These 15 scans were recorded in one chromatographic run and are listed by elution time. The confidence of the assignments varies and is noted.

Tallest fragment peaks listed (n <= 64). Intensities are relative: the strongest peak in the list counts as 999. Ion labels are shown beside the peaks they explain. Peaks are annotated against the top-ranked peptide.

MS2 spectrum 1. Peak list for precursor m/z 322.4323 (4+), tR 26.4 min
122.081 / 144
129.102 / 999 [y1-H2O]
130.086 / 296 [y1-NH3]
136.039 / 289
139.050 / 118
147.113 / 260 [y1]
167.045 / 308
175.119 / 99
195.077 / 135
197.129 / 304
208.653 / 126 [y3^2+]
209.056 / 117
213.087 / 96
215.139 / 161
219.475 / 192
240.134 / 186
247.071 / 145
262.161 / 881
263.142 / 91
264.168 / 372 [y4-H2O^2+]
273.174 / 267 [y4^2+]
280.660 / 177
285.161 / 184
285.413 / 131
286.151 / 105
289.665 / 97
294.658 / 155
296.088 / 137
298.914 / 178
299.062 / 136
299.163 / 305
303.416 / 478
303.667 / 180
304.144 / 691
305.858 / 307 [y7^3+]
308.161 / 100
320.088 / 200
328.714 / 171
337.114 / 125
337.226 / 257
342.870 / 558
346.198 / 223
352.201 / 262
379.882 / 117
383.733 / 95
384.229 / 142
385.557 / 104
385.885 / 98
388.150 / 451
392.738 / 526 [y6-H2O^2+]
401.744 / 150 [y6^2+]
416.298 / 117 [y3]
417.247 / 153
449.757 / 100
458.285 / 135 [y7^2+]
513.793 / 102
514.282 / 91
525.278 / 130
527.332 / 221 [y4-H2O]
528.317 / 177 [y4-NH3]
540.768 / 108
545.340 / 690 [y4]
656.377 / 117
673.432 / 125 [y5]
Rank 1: NQELEKERLK (confidence 99%)
Mods: none
Molecular formula: C54H95N17O19

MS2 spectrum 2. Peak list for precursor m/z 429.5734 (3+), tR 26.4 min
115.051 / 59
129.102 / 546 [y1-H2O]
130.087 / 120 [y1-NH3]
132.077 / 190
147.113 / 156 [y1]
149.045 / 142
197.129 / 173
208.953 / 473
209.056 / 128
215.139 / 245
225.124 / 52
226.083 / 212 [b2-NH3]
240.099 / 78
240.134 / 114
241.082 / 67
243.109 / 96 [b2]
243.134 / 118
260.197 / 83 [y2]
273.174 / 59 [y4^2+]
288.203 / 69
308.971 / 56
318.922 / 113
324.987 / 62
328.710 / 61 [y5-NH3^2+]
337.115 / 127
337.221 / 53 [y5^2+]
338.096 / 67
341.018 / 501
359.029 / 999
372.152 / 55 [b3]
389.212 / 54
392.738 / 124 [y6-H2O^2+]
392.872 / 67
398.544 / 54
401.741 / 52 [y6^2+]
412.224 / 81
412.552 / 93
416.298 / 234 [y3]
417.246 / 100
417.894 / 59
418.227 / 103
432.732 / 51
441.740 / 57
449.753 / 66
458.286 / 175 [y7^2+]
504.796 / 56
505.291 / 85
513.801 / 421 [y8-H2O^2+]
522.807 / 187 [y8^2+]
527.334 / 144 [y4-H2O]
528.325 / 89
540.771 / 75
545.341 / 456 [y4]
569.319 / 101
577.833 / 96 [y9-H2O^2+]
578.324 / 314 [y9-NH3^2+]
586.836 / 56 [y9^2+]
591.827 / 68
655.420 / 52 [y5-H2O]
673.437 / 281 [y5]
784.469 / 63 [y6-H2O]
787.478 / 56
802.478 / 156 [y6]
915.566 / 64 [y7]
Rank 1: NQELEKERLK (confidence 99%)
Mods: none
Molecular formula: C54H95N17O19

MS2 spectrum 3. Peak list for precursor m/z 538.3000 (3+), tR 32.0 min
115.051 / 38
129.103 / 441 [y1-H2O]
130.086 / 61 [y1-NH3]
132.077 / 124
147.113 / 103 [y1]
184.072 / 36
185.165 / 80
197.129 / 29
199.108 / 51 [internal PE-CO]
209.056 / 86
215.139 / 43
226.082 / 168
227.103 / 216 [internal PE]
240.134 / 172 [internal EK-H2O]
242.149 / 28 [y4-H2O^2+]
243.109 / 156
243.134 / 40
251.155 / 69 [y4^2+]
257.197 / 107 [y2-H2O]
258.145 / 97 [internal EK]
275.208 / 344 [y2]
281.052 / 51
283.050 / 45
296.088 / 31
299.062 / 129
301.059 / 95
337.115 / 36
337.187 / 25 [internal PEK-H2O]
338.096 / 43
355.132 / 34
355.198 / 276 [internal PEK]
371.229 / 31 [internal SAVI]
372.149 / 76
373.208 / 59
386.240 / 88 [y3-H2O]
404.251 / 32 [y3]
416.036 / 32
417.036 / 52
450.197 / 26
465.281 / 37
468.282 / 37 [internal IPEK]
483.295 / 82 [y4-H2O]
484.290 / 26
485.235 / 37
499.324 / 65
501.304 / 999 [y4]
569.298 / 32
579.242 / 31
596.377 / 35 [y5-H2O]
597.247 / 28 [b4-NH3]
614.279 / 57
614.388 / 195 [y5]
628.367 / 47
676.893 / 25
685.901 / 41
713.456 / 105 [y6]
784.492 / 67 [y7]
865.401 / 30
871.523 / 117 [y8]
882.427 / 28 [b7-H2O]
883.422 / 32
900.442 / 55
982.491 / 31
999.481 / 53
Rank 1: (+42.01)-HRDYKSAVIPEKK (confidence 99%)
Mods: acetylation on the N-terminus
Molecular formula: C72H117N21O21

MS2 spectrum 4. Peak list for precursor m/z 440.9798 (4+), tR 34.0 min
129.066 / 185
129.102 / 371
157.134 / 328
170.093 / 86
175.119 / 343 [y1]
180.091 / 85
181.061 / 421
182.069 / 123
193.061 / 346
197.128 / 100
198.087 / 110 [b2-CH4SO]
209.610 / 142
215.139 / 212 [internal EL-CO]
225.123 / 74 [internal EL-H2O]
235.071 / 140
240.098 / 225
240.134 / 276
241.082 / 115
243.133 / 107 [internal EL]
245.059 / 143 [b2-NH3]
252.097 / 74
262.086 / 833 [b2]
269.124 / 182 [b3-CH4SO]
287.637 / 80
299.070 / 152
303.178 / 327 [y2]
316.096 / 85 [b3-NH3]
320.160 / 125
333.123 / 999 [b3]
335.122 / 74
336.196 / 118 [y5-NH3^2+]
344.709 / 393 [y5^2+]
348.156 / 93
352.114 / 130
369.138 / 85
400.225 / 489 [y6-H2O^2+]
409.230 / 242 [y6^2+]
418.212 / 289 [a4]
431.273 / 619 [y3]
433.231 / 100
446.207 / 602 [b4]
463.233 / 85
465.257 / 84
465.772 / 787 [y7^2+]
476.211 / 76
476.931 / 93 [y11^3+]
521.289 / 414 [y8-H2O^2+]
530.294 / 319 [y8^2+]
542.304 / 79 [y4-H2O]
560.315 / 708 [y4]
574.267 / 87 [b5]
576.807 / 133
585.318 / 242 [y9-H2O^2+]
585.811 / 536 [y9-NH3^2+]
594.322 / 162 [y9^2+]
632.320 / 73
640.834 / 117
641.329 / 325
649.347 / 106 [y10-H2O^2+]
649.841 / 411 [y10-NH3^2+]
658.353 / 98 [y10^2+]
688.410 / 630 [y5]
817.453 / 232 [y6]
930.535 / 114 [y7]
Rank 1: NM(+15.99)AIQQELEKEKQR (confidence 99%)
Mods: oxidation on M2
Molecular formula: C72H125N23O26S

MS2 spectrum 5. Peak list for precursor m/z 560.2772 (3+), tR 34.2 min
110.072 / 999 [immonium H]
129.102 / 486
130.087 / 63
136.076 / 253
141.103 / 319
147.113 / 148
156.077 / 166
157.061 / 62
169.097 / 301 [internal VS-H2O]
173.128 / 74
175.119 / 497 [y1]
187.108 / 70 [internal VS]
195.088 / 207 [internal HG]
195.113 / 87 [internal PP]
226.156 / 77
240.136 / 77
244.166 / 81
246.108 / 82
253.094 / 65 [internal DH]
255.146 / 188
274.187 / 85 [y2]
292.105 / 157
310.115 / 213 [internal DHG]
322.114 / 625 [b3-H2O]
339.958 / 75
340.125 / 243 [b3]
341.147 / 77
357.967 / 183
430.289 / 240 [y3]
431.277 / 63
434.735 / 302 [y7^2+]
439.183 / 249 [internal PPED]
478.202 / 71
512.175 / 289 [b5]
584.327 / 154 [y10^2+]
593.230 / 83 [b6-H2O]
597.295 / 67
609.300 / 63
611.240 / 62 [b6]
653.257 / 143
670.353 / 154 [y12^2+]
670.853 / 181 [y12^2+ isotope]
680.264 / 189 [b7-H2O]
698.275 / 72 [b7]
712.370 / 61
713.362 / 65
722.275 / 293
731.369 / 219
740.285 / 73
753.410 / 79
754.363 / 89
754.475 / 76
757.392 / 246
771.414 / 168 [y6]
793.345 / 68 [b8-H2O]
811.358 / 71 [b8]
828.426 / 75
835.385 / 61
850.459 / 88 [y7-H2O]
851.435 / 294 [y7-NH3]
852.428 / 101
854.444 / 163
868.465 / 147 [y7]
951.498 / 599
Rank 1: SDHGDVSLPPEDRVR (confidence 99%)
Mods: none
Molecular formula: C69H111N23O26

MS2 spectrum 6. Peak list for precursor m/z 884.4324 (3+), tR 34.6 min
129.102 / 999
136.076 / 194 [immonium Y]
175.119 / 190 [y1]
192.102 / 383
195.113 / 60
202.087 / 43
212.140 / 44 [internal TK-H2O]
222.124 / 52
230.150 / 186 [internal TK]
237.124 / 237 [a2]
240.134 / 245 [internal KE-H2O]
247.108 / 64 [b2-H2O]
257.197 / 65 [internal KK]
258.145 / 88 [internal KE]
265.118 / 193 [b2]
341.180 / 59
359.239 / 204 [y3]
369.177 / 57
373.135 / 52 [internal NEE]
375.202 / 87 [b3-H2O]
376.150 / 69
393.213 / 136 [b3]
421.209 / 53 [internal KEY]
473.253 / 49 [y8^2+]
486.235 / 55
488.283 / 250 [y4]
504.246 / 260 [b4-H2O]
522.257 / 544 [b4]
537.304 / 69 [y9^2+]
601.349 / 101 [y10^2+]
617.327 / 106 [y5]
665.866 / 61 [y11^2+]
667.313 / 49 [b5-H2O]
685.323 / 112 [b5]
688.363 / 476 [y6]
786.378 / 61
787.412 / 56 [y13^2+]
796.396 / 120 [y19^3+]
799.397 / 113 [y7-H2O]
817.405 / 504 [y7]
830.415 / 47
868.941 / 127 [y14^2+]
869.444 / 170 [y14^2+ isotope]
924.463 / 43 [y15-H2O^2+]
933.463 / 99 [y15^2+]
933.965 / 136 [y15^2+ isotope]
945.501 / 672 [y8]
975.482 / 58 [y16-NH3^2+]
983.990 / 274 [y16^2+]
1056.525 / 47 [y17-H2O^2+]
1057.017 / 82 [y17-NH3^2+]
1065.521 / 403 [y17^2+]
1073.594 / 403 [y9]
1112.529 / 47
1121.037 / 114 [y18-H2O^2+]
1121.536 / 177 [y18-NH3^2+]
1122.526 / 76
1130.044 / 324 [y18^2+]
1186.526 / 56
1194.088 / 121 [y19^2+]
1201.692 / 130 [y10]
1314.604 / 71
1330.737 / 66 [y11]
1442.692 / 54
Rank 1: YTKEYTEYNEEKKKEAEELAR (confidence 99%)
Mods: none
Molecular formula: C116H179N29O42

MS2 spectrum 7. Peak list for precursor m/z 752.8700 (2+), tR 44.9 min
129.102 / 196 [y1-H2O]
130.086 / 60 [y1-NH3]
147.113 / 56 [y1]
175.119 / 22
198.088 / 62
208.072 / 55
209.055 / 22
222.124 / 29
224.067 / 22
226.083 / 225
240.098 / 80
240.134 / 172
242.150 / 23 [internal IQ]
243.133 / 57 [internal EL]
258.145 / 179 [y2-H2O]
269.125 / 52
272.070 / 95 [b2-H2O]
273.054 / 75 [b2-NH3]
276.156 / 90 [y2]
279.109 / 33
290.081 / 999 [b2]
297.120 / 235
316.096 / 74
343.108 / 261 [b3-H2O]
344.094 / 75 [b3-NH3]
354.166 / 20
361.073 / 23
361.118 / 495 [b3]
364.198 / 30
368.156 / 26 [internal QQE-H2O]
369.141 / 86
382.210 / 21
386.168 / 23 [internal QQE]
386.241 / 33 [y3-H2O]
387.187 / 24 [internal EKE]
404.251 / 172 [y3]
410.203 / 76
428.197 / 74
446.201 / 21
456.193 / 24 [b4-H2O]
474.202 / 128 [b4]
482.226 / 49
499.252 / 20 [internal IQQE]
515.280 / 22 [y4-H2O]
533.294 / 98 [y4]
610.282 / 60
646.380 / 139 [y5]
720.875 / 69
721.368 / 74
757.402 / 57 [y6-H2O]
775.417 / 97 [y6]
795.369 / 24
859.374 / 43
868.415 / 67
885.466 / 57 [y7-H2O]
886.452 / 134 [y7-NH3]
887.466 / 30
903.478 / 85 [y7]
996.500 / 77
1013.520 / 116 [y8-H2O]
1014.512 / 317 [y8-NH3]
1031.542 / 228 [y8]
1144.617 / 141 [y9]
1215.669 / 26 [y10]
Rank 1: (+43.01)-N(+0.98)MAIQQELEKEK (confidence 99%)
Mods: carbamylation on the N-terminus and deamidation on N1
Molecular formula: C62H105N17O24S

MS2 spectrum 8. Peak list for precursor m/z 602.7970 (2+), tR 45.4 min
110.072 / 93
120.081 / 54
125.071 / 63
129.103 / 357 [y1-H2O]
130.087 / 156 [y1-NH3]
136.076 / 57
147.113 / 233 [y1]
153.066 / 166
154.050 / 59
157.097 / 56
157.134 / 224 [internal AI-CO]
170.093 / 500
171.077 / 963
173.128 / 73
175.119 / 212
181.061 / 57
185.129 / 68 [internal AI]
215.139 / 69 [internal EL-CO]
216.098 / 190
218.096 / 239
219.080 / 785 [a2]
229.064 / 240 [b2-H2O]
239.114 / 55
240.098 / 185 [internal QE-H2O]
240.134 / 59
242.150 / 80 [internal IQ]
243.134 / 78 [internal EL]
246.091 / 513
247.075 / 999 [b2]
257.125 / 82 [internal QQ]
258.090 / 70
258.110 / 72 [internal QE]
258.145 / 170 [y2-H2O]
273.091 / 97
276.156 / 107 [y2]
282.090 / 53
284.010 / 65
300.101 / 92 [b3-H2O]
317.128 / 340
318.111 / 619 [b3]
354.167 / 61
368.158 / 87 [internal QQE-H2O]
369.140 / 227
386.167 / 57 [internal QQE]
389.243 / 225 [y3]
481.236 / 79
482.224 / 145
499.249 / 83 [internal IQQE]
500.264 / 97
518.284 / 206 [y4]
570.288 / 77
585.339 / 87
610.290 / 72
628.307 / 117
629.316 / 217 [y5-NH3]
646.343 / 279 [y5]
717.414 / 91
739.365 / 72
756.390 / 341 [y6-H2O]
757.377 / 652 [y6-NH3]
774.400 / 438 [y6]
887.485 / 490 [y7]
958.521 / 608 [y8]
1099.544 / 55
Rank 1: N(+0.98)MAIQQELEK (confidence 99%)
Mods: deamidation on N1
Molecular formula: C50H85N13O19S

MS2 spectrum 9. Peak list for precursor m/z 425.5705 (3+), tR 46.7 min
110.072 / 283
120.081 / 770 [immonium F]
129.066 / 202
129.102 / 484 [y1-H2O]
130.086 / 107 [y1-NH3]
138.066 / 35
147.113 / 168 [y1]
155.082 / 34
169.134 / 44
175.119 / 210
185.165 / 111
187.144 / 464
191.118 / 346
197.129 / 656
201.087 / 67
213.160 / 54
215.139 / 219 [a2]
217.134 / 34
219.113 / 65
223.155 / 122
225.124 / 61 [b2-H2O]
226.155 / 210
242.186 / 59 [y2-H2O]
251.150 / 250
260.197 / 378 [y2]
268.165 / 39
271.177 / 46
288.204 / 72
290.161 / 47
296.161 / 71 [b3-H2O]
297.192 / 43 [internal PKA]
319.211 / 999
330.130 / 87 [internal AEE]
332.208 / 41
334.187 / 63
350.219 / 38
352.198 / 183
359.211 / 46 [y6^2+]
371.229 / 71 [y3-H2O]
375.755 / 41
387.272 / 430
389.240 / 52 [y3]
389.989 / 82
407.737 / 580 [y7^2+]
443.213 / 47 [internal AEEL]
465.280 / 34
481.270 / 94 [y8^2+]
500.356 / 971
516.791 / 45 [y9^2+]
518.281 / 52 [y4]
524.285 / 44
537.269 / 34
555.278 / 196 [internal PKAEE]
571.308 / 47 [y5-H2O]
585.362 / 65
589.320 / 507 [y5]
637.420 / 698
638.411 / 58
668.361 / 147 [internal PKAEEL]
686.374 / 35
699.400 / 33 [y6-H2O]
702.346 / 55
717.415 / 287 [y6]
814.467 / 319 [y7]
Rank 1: EIAFPKAEELK (confidence 99%)
Mods: none
Molecular formula: C59H95N13O18

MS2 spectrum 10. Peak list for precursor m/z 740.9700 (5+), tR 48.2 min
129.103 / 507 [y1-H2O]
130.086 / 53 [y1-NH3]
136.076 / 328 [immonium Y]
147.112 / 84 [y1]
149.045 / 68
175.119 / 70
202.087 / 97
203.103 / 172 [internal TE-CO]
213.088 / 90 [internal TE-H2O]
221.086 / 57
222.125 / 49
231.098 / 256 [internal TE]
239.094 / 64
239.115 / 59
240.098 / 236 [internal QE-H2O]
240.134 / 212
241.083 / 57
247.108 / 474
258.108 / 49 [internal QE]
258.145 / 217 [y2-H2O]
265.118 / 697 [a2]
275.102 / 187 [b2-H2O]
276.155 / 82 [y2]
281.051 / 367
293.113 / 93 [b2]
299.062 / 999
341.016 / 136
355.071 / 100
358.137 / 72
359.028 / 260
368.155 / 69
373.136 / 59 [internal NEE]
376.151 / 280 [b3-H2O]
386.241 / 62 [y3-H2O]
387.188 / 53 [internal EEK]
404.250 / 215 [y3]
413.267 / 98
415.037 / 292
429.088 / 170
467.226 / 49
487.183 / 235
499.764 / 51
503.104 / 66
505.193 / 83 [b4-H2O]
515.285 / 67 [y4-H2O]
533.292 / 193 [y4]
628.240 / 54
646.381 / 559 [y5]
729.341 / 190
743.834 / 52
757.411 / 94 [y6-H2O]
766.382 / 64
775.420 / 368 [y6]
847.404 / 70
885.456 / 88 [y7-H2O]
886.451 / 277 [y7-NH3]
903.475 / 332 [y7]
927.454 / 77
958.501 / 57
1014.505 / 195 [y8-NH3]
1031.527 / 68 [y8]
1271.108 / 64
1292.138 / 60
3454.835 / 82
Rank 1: EYTEYNEEKKKEAEELARNMAIQQELEKEK (confidence 90%)
Mods: none
Molecular formula: C158H254N42O58S

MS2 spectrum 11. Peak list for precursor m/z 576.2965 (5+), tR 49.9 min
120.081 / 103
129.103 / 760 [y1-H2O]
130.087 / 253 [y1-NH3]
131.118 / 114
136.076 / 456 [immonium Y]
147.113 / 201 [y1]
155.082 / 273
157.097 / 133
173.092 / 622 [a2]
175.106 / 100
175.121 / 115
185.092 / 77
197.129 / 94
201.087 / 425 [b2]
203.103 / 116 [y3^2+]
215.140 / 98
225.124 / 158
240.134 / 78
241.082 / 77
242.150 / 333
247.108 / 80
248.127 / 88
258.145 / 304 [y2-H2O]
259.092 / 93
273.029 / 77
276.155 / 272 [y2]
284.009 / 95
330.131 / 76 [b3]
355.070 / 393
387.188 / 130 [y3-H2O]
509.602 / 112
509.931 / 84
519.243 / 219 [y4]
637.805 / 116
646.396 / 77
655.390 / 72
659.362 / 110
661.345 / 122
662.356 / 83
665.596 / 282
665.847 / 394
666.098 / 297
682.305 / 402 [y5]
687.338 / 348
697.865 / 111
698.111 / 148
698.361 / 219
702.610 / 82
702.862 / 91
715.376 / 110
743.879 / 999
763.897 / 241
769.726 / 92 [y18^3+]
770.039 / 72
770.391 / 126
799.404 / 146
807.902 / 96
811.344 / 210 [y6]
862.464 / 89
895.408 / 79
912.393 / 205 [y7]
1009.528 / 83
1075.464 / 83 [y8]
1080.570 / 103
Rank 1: AEELKAELLKRYTKEYTEYNEEK (confidence 99%)
Mods: none
Molecular formula: C128H201N31O44

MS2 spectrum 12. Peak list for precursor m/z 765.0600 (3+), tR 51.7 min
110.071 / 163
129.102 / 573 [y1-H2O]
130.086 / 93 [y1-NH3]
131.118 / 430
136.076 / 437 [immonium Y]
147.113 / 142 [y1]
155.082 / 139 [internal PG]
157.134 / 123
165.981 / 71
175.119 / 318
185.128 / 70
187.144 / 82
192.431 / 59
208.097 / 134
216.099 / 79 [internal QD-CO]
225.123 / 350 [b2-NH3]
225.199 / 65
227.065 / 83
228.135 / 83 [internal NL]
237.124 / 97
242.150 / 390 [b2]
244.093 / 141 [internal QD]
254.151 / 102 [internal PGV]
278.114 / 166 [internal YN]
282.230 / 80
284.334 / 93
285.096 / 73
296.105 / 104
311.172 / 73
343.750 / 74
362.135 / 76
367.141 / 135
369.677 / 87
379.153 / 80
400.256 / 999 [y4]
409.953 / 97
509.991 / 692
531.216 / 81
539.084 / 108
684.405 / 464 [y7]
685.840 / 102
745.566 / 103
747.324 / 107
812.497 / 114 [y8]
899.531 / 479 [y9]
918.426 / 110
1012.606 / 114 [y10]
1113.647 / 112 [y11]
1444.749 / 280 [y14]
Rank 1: LQDTYNLDTDTISKGNLPGVK with an M+1 precursor (confidence 55%) or LQDTYN(+0.98)LDTDTISKGNLPGVK (confidence 35%)

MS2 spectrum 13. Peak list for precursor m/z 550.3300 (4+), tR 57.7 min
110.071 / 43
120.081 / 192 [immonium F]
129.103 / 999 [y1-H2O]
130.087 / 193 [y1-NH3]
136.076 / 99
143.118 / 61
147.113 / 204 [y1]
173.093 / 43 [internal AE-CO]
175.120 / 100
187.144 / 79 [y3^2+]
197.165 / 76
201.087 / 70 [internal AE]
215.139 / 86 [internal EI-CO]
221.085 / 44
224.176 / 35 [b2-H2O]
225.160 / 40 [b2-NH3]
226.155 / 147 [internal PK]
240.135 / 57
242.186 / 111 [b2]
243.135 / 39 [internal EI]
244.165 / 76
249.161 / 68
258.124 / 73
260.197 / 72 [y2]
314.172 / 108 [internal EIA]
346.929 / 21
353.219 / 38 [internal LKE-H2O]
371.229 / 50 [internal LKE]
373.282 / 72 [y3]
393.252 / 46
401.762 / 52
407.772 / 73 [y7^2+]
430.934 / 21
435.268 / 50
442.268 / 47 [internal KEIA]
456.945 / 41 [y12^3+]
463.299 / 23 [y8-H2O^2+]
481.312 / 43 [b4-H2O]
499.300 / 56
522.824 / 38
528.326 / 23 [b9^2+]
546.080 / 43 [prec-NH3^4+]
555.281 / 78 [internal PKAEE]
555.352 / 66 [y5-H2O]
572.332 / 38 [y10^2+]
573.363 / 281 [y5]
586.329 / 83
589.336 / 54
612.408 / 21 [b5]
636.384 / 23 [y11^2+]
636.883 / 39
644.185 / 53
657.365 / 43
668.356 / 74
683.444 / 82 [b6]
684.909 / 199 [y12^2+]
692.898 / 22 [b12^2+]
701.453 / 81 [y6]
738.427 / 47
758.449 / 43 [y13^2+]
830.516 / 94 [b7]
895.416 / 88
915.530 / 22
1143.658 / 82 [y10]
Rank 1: KLKEIAFPKAEELKAELLK (confidence 90%)
Mods: none
Molecular formula: C103H176N24O28

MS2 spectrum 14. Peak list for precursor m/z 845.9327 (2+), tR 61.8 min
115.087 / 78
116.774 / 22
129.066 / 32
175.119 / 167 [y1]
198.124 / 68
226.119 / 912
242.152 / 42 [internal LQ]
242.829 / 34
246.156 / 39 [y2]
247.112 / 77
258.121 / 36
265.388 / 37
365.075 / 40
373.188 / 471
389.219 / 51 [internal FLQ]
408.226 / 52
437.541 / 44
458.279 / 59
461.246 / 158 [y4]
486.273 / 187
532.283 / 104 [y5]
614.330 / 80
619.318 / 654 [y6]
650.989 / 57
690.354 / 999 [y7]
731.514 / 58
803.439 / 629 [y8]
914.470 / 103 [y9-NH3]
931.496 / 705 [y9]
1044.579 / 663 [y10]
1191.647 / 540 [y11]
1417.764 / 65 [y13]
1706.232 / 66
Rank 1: LC(+57.02)PQ(+0.98)FLQLASANTAR (confidence 99%)
Mods: carbamidomethylation on C2 and deamidation on Q4
Molecular formula: C73H119N21O23S

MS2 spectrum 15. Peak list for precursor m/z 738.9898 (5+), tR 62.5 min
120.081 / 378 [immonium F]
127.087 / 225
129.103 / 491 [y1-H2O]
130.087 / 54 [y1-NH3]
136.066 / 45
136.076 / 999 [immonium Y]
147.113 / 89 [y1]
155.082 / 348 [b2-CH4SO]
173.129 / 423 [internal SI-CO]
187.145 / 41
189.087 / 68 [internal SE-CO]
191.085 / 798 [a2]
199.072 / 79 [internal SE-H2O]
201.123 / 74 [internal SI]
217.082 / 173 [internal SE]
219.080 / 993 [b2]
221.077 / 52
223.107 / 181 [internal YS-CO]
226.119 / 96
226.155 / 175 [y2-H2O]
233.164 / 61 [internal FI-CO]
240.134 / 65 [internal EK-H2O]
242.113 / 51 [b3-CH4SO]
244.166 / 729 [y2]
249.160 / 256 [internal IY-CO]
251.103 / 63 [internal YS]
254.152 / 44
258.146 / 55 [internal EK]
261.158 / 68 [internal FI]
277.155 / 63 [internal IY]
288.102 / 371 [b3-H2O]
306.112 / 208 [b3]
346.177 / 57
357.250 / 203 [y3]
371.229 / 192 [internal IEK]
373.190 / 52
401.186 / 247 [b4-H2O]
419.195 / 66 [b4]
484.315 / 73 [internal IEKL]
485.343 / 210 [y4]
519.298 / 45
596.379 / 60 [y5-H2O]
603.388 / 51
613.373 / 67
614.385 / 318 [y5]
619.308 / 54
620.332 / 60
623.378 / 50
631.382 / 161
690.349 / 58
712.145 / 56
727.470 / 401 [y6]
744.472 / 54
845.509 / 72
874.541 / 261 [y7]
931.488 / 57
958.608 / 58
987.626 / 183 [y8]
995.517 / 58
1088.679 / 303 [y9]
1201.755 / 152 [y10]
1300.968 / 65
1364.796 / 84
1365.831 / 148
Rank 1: M(+15.99)ASIYSEEGNIEHAFILYNKYITLFIEKLPK (confidence 90%)
Mods: oxidation on M1
Molecular formula: C173H264N38O49S

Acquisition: This one is from Homo sapiens. Cleavage enzyme: trypsin. Fragmentation: HCD.